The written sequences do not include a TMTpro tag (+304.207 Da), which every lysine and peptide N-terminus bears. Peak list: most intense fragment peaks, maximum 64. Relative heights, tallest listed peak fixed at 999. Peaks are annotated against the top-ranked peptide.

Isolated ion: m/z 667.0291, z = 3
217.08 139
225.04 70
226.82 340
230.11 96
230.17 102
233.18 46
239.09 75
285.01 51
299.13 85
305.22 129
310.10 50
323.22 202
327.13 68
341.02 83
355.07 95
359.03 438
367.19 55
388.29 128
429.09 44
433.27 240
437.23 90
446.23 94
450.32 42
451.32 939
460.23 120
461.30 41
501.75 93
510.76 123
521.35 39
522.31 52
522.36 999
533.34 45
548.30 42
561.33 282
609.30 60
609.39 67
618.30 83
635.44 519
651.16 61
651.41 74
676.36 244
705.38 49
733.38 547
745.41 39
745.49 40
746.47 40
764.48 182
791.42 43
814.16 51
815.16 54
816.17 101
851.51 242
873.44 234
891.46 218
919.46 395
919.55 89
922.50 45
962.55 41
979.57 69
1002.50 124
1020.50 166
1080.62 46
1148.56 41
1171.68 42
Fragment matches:
ion	m/z
internal SE	217.08
internal TQ	230.11
intact tag	305.22
b1	433.27
y1	451.32
y2	522.36
a2	533.34
b2	561.33
y3	635.44
b3	676.36
a4	705.38
b4	733.38
y4-H2O	746.47
y4	764.48
y5	851.51
a5	891.46
b5	919.46
y6-NH3	962.55
y6	979.57
b6-H2O	1002.50
b6	1020.50
y7	1080.62
b7	1148.56
Peptide: QQN(+0.98)GWTQSELAK - 0.99
Mods: deamidation on N3 | Elemental formula: C75[13C]14H141N19[15N]4O28 | Precursor mass error: -0.6 ppm | Share of listed intensity explained: 61% | Bond coverage: 11 of 11 | Observed mass: 1998.065 Da

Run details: Digestion protease: trypsin. Instrument for these spectra: Orbitrap Fusion Lumos.